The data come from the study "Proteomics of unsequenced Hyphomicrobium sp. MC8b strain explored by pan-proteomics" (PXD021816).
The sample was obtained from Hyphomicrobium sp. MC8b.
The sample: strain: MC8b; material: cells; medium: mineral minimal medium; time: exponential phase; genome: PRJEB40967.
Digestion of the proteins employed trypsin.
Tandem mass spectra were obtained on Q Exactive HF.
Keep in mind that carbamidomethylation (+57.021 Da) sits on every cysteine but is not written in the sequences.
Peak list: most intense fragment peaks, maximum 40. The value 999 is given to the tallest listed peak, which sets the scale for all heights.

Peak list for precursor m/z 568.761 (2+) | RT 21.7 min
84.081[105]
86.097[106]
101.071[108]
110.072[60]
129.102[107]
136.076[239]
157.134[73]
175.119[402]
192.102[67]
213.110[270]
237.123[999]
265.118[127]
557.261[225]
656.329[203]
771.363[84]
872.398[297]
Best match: TYTDVMNHR - 99%
PTMs: none
Elemental formula: C47H73N15O16S
Cleavages seen: 5 of 8
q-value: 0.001
Residues whose order the peaks leave open: T1-Y2, M6-H8
Assigned peaks: 175.119: y1 +R; 557.261: y4 +MNH; 656.329: y5 +V; 771.363: y6 +D; 872.398: y7 +T; 265.118: b2 +TY; 237.123: a2; 110.072: imm(H); 136.076: imm(Y)